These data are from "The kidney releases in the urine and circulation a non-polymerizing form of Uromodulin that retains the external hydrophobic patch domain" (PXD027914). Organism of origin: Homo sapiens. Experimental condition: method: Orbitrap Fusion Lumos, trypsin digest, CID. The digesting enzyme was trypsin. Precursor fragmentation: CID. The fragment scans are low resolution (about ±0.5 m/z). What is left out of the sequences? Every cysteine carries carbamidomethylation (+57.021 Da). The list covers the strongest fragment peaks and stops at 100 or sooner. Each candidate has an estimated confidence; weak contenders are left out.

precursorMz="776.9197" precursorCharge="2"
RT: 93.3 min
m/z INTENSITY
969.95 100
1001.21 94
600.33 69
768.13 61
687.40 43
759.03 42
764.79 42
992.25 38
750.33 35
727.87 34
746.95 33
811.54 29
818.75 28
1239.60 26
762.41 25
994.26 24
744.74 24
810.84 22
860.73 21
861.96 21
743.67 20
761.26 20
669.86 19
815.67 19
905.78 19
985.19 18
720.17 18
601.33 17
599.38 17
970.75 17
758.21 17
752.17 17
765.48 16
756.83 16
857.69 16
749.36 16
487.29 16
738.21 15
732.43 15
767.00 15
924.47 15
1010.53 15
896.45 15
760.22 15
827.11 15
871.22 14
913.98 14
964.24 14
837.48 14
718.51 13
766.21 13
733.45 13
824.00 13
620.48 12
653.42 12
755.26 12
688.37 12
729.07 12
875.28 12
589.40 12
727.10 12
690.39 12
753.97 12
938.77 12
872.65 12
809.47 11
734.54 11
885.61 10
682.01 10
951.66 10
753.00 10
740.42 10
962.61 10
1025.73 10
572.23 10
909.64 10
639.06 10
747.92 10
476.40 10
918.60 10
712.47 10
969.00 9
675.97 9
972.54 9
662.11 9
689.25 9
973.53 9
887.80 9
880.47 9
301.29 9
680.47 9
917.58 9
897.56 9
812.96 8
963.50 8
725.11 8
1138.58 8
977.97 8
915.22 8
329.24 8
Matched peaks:
* 653.42 = y(6)
* 809.47 = y(8) +GV
* 896.45 = y(9) +S
* 1010.53 = y(10) +N
* 1138.58 = y(11) +Q
* 1239.60 = y(12) +T
* 768.13 = prec-H2O++
* 897.56 = y(9) isotope
Peptide call: TLVTQNSGVEALIHA
Confidence: 80%
Precursor neutral mass: 1551.825 Da